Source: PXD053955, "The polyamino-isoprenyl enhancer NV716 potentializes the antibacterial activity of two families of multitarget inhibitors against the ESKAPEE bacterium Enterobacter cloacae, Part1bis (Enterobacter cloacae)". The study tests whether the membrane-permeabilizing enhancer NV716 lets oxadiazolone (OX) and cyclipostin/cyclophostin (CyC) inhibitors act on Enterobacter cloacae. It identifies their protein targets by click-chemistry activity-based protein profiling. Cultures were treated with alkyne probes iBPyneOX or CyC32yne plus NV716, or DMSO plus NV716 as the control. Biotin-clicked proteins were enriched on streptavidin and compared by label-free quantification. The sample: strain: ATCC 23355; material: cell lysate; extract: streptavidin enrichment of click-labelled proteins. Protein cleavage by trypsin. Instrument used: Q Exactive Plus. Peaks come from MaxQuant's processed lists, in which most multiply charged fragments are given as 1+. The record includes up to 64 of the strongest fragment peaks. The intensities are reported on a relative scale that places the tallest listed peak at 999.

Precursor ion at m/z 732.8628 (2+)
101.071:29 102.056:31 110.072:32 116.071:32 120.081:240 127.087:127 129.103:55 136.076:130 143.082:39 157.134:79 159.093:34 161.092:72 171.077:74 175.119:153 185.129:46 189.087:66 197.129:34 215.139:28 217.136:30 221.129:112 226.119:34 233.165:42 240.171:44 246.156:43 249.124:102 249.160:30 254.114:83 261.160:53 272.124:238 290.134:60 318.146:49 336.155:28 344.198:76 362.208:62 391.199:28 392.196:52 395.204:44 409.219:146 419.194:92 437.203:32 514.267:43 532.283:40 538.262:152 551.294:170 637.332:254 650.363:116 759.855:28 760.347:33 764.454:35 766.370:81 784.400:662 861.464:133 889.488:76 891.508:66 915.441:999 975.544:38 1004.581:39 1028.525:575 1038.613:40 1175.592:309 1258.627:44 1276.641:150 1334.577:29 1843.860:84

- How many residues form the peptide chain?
  12 residues.

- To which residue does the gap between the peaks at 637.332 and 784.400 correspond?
  Delta = 147.068; match: phenylalanine (F) (residue mass 147.068).

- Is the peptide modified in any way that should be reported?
  No reportable modification.

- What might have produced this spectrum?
  1) TSTFLMFVEYAR	99%

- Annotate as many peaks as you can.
  102.056: imm(E); 120.081: imm(F); 136.076: imm(Y); 161.092: a(2); 171.077: b(2)-H2O; 175.119: y(1); 189.087: b(2); 221.129: int TF-CO; 233.165: int FL-CO; 246.156: y(2); 249.124: int TF; 261.160: int FL; 272.124: b(3)-H2O; 290.134: b(3); 318.146: int STF-H2O; 336.155: int STF; 344.198: int TFL-H2O; 362.208: int TFL; 392.196: y(3)-NH3; 409.219: y(3); 419.194: b(4)-H2O; 437.203: b(4); 538.262: y(4); 637.332: y(5); 784.400: y(6); 915.441: y(7); 1028.525: y(8); 1175.592: y(9); 1258.627: y(10)-H2O; 1276.641: y(10)

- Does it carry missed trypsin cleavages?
  No missed sites.

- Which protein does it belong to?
  Transketolase (tkt, A0A330GKW5), residues 431 to 442 (not unique: other genes encoding it, 4).

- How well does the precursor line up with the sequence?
  Calculation gives m/z 732.8632, hence an error of -0.6 ppm.

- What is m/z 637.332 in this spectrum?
  m/z 637.332 is due to y(5), that is, the last 5 residues (VEYAR), charge 1+.